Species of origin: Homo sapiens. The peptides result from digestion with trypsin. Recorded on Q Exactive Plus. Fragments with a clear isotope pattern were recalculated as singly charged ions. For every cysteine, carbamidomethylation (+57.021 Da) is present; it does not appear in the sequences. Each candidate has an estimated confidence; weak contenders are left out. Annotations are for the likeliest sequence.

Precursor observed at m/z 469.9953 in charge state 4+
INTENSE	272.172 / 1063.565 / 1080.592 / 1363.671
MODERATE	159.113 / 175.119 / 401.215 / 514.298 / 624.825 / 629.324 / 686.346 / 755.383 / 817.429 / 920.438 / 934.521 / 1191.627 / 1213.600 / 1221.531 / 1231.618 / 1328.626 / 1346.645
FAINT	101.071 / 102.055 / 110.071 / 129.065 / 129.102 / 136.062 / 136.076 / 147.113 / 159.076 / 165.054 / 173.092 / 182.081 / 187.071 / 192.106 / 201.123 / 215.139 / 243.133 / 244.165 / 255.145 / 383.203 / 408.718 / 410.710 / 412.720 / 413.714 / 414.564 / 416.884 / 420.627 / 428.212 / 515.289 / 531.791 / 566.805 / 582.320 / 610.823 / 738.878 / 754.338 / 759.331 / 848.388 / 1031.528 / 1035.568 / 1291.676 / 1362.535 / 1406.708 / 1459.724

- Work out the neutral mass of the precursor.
  The m/z less the proton mass (1.00728), all multiplied by 4, is 1875.952 Da.

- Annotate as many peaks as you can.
  - 175.12: y(1)
- 272.17: y(2)
- 401.22: y(3)
- 514.30: y(4)
- 629.32: y(5)
- 686.35: y(6)
- 934.52: b(9)
- 1063.57: b(10)
- 1191.63: b(11)
- 624.83: b(12) 2+
- 416.88: b(12) 3+
- 1363.67: b(13)
- 738.88: b(14) 2+
- 255.15: y(2)-NH3
- 383.20: y(3)-H2O
- 192.11: y(3)-H2O 2+
- 1231.62: b(12)-NH3
- 1346.65: b(13)-NH3
- 1459.72: b(14)-NH3
- 1035.57: a(10)
- 129.07: internal AG
- 159.08: internal GE-CO
- 187.07: internal GE
- 215.14: internal IE-CO
- 243.13: internal IE
- 101.07: immonium Q
- 102.06: immonium E

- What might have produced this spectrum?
  GPRPIREAGEQGDIEPR
Confidence: firm, 99%

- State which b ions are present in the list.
  b9, b10, b11, b12, b13 and b14.

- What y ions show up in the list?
  y1, y2, y3, y4, y5 and y6.